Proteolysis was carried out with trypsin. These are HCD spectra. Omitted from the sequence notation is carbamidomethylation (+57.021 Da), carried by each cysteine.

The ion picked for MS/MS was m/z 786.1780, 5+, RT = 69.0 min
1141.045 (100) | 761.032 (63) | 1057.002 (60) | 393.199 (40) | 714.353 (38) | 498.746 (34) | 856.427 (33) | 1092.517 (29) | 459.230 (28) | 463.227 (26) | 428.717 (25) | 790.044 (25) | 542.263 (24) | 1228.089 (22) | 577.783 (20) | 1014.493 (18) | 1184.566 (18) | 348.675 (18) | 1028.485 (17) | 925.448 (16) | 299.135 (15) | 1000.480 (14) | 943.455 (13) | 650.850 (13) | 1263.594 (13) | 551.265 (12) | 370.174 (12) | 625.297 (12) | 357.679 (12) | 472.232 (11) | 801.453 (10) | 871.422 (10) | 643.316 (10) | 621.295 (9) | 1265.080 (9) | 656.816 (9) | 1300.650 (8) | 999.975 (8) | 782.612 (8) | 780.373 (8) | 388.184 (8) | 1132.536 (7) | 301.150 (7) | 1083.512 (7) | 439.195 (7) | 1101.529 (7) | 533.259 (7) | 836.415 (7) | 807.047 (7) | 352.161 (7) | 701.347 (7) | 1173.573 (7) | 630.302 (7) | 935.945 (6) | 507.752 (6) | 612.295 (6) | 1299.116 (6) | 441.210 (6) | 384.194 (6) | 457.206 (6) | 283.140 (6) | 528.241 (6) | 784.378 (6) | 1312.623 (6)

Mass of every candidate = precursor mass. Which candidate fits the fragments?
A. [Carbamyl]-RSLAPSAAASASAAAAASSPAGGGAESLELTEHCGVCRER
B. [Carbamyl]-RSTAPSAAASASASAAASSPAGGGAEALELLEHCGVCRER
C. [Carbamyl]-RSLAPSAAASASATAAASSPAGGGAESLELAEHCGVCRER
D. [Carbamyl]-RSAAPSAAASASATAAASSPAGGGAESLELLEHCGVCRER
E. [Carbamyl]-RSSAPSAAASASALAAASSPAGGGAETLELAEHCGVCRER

B, which is [Carbamyl]-RSTAPSAAASASASAAASSPAGGGAEALELLEHCGVCRER.

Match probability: 99%
Ions assigned:
871.422	y(14)²⁺
935.945	y(15)²⁺
999.975	y(17)²⁺
1028.485	y(18)²⁺
1057.002	y(19)²⁺
1092.517	y(20)²⁺
1141.045	y(21)²⁺
761.032	y(21)³⁺
1184.566	y(22)²⁺
790.044	y(22)³⁺
1228.089	y(23)²⁺
1263.594	y(24)²⁺
1299.116	y(25)²⁺
459.230	b(4)
643.316	b(6)
714.353	b(7)
357.679	b(7)²⁺
393.199	b(8)²⁺
856.427	b(9)
428.717	b(9)²⁺
943.455	b(10)
472.232	b(10)²⁺
1014.493	b(11)
507.752	b(11)²⁺
1101.529	b(12)
551.265	b(12)²⁺
630.302	b(14)²⁺
701.347	b(16)²⁺
780.373	b(18)²⁺
528.241	y(8)-H2O²⁺
1132.536	y(21)-NH3²⁺
625.297	b(6)-H2O
348.675	b(7)-H2O²⁺
384.194	b(8)-H2O²⁺
925.448	b(10)-H2O
463.227	b(10)-H2O²⁺
498.746	b(11)-H2O²⁺
1083.512	b(12)-H2O
542.263	b(12)-H2O²⁺
577.783	b(13)-H2O²⁺
621.295	b(14)-H2O²⁺
1312.623	b(15)-H2O
656.816	b(15)-H2O²⁺
283.140	internal PAGG
301.150	internal SAAA
1000.480	y(17)²⁺ M+1